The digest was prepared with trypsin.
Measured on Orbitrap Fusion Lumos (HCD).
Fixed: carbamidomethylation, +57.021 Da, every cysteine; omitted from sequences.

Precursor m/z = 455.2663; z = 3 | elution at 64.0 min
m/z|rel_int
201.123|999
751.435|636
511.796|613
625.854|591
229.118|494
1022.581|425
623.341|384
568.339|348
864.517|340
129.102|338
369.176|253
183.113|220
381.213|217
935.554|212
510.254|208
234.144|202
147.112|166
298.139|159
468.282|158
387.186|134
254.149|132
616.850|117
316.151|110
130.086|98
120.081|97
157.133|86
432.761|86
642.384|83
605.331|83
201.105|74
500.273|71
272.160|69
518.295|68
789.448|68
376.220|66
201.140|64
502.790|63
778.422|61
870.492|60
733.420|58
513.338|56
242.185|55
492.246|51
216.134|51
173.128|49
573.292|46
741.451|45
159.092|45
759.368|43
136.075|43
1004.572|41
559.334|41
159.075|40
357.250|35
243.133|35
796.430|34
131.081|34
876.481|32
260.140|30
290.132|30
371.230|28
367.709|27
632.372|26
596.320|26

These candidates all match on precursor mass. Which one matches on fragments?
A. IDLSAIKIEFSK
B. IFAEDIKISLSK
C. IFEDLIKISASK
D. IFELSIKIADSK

A
Number of matched b and y ions: 19 for A, 3 for B, 3 for C and 3 for D.

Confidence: confident
Interpreted peaks: 120.081 [imm. F]; 129.102 [y1-H2O+]; 130.086 [y1-NH3+]; 131.081 [internal SA-CO]; 147.112 [y1+]; 159.075 [internal SA]; 201.123 [a2+]; 216.134 [y2-H2O+]; 229.118 [b2+]; 234.144 [y2+]; 242.185 [internal IK]; 243.133 [internal IE]; 254.149 [internal LSA-H2O]; 272.160 [internal LSA]; 298.139 [internal DLS-H2O]; 316.151 [internal DLS]; 367.709 [y6-NH3++]; 371.230 [b7++]; 376.220 [y6++]; 381.213 [y3+]; 387.186 [internal DLSA]; 432.761 [y7++]; 468.282 [y8++]; 492.246 [y4-H2O+]; 500.273 [b5+]; 502.790 [y9-H2O++]; 510.254 [y4+]; 511.796 [y9++]; 518.295 [internal KIEF]; 559.334 [y10-H2O++]; 568.339 [y10++]; 605.331 [y5-H2O+]; 616.850 [y11-H2O++]; 623.341 [y5+]; 625.854 [y11++]; 733.420 [y6-H2O+]; 741.451 [b7+]; 751.435 [y6+]; 864.517 [y7+]; 935.554 [y8+]; 1004.572 [y9-H2O+]; 1022.581 [y9+]